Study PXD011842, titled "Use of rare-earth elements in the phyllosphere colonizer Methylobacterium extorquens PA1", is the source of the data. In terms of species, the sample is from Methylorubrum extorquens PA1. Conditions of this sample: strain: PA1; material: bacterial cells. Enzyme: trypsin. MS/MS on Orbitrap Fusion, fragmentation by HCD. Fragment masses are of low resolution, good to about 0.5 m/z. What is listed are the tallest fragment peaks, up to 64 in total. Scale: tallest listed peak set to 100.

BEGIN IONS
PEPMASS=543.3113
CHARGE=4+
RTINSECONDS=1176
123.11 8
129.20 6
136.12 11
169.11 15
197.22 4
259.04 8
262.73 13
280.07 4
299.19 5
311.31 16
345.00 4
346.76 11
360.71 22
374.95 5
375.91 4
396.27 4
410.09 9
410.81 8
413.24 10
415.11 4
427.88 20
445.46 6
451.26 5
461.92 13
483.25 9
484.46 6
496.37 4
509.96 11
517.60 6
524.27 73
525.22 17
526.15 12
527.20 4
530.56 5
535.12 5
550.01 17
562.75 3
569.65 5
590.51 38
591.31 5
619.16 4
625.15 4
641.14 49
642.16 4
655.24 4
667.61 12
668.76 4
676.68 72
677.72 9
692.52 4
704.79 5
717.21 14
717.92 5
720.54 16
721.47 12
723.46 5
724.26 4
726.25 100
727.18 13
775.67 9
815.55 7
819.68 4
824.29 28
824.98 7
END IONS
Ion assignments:
262.73 b5(2+)
299.19 b3
311.31 b6(2+)
360.71 b7(2+)
396.27 b4
410.09 b8(2+) or y3-18
427.88 y12(3+) or y3
461.92 y8(2+)
524.27 b5
590.51 y11(2+)
641.14 y12(2+)
676.68 y13(2+)
720.54 b7
723.46 y6
726.25 y14(2+)
775.67 y15(2+)
824.29 y16(2+)
Peptide call: RAAPQPVVATGAEAKPTPRPR (99%)
Chemical formula: C94H160N32O27; Calculated mass: 2169.2131 Da; Cleavages seen: 10 of 20; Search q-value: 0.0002; From protein: HlyC/CorC family of transporters with CBS domains (TK0001_2527, A0A2N9AP93); Taxon: Methylorubrum extorquens; Stretches of unproven order: R1-A3, G11-E13, A14-K15, P16-R21